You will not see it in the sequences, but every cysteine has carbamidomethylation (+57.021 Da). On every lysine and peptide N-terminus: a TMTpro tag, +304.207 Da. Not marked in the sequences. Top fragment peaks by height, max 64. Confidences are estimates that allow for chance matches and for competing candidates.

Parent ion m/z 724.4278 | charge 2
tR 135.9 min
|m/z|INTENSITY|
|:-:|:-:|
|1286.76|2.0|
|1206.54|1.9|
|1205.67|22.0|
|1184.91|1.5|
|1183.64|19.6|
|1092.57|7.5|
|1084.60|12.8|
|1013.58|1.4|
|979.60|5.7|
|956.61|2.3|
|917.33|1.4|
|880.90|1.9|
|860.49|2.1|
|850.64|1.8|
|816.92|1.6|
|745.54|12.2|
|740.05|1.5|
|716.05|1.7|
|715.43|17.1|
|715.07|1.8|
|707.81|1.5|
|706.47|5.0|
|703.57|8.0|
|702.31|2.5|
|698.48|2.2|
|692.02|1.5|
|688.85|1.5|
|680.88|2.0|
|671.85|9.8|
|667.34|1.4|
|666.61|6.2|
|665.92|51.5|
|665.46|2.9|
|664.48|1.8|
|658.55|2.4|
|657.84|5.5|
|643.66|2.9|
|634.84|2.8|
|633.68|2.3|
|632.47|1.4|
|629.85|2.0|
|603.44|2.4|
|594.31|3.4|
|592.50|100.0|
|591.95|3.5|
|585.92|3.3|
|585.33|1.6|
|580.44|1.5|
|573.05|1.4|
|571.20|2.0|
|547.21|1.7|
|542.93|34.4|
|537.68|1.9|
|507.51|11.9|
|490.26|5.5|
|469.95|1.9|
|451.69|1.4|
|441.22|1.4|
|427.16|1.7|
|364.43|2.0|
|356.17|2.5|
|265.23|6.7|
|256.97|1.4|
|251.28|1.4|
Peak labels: {"y2": 265.23, "y8": 703.57, "b4": 745.54, "b7": 956.61, "b9": 1084.60, "b10": 1183.64, "precursor-H2O++": 715.43}
Interpretation: VIDLPGGGAVFV [0.99]
Elemental formula: C62[13C]7H111N13[15N]2O18; Calculated monoisotopic mass: 1446.8407 Da; Mass error: +0.2 ppm; Cleavages seen: 4 of 11; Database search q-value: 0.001; Protein: Fructosamine-3-kinase (Fn3k, Q9ER35); Termini: one end was not made by the enzyme; Order not fixed by the main ion series: V1-L4, P5-G7, G8-A9, F11-V12

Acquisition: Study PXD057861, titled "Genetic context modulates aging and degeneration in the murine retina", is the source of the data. Sample from Mus musculus. Sample conditions: material: retina; mixed conditions: nine mouse strains at 4, 12 and 18 months, both sexes, plus pooled carrier channel. Protein digestion was performed with trypsin. Recorded with CID fragmentation (instrument: Orbitrap Eclipse). Fragment masses are of low resolution, good to about 0.5 m/z.